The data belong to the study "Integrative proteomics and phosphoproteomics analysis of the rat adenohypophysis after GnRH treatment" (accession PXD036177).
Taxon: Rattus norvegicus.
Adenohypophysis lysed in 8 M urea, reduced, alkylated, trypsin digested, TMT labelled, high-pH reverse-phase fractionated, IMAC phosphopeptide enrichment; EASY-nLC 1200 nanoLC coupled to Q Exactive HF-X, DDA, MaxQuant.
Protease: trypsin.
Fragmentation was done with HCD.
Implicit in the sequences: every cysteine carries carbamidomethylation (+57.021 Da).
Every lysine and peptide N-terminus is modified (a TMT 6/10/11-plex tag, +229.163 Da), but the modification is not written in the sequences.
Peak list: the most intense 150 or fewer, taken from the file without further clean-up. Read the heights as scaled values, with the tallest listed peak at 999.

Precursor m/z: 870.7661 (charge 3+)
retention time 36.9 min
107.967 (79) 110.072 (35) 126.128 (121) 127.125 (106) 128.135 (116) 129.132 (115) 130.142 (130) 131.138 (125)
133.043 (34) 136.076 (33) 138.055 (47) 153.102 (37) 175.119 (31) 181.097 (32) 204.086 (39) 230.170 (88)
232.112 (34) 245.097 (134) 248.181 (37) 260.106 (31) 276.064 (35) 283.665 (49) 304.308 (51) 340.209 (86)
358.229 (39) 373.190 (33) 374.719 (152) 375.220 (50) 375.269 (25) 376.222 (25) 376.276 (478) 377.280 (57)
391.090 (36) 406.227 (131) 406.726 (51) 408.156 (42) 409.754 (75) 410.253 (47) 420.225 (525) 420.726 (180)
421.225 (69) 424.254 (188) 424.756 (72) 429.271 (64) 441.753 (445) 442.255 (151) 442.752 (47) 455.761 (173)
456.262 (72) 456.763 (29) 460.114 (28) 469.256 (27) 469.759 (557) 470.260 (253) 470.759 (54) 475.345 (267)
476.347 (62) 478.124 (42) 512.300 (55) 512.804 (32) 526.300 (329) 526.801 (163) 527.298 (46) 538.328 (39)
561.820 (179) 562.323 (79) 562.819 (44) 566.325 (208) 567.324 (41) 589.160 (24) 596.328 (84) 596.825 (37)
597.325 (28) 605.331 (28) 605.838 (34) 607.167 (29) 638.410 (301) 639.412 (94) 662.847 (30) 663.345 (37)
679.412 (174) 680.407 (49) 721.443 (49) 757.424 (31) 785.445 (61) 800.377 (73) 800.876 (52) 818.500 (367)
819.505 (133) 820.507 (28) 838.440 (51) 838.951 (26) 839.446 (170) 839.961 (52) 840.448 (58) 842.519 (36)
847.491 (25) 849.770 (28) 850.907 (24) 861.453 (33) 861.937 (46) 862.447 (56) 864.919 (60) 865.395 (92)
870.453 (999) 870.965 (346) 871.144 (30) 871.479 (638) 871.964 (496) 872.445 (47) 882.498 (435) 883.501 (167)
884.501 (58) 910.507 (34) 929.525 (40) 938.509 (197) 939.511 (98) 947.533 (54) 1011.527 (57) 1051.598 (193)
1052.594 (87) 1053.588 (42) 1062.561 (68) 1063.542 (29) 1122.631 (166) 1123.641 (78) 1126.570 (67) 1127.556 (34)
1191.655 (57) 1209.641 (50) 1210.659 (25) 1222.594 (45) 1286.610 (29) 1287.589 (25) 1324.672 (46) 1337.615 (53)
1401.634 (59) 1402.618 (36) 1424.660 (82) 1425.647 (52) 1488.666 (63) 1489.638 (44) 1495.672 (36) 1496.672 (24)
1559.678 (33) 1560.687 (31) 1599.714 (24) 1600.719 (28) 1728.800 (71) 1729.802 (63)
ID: QAHLCVLASDCDEPM(+15.99)YVK
Reliability: secure
Other possibilities: -
Modified residues: oxidation on M15
Theoretical neutral mass: 2609.2694 Da
Mass error: +2.7 ppm
Bond coverage: 17 of 17
Precursor neutral mass: 2609.276 Da
Peak assignments:
110.072 → imm H
126.128 → reporter ion
127.125 → reporter ion
128.135 → reporter ion
129.132 → reporter ion
130.142 → reporter ion
131.138 → reporter ion
133.043 → imm C(cam)
136.076 → imm Y
230.170 → intact tag
232.112 → internal-CV-28
245.097 → internal-PM(+15.99)
260.106 → internal-CV
276.064 → internal-DC
283.665 → b3(2+)
340.209 → b4(2+)
358.229 → b1
373.190 → internal-LCV
376.276 → y1
377.280 → y1 isotope
391.090 → internal-DCD
408.156 → internal-PM(+15.99)Y
409.754 → y5-64(2+)
410.253 → y5-64(2+) isotope
420.225 → b5(2+)
420.726 → b5(2+) isotope
421.225 → b5(2+) 2nd isotope
429.271 → b2
441.753 → y5(2+)
442.255 → y5(2+) isotope
469.759 → b6(2+)
470.260 → b6(2+) isotope
470.759 → b6(2+) 2nd isotope
475.345 → y2
476.347 → y2 isotope
478.124 → internal-SDCD
526.300 → b7(2+)
526.801 → b7(2+) isotope
527.298 → b7(2+) 2nd isotope
538.328 → a3
561.820 → b8(2+)
562.323 → b8(2+) isotope
562.819 → b8(2+) 2nd isotope
566.325 → b3
567.324 → b3 isotope
596.328 → b9-18(2+)
596.825 → b9-18(2+) isotope
597.325 → b9-18(2+) 2nd isotope
605.331 → b9(2+)
605.838 → b9(2+) isotope
638.410 → y3
639.412 → y3 isotope
662.847 → b10(2+)
663.345 → b10(2+) isotope
679.412 → b4
721.443 → y4-64
785.445 → y4
800.377 → b12(2+)
800.876 → b12(2+) isotope
818.500 → y5-64
819.505 → y5-64 isotope
820.507 → y5-64 2nd isotope
839.446 → b5
840.448 → b5 isotope
882.498 → y5
883.501 → y5 isotope
884.501 → y5 2nd isotope
938.509 → b6
939.511 → b6 isotope
1011.527 → y6
1051.598 → b7
1052.594 → b7 isotope
1122.631 → b8
1123.641 → b8 isotope
1126.570 → y7
1191.655 → b9-18
1222.594 → y8-64
1286.610 → y8
1401.634 → y9
1424.660 → y10-64
1488.666 → y10
1559.678 → y11
1560.687 → y11 isotope
1728.800 → b13
1729.802 → b13 isotope